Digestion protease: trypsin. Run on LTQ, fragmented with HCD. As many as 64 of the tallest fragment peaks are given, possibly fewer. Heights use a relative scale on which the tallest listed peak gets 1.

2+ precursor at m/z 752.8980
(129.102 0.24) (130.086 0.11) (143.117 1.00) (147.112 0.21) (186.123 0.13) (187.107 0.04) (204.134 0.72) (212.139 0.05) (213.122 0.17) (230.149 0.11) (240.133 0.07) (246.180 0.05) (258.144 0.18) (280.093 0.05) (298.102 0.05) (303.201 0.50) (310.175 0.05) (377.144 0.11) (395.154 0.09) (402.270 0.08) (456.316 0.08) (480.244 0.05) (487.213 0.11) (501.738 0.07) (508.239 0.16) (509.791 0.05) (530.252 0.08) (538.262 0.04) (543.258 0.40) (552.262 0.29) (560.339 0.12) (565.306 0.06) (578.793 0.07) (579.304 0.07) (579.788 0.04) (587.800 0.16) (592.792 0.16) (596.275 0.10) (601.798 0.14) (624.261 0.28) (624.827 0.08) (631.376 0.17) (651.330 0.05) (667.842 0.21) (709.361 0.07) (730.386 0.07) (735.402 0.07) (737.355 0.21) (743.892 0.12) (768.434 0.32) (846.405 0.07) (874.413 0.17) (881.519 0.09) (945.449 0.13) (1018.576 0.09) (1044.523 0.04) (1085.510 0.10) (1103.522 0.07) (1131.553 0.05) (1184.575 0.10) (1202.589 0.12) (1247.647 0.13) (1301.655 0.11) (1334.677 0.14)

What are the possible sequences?
[+57.0215]-LSGGDHIHAGTVVGK 0.85

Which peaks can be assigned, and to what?
y(1) at 147.11, y(2) at 204.13, y(3) at 303.20, y(4) at 402.27, y(6) at 560.34, y(7) at 631.38, y(8) at 768.43, y(9) at 881.52, y(10) at 1018.58, y(10)^2 at 509.79, y(13) at 1247.65, y(14) at 1334.68, y(14)^2 at 667.84, b(2) at 258.14, b(5) at 487.21, b(7) at 737.36, b(8) at 874.41, b(9) at 945.45, b(10)^2 at 501.74, b(11) at 1103.52, b(11)^2 at 552.26, b(12) at 1202.59, b(12)^2 at 601.80, b(13) at 1301.66, b(13)^2 at 651.33, y(1)-18 at 129.10, y(1)-17 at 130.09, y(2)-18 at 186.12, y(2)-17 at 187.11, b(2)-18 at 240.13, b(11)-18 at 1085.51, b(11)-18^2 at 543.26, b(12)-18 at 1184.58, b(12)-18^2 at 592.79, a(1) at 143.12, a(2) at 230.15, a(7) at 709.36, precursor-18^2 at 743.89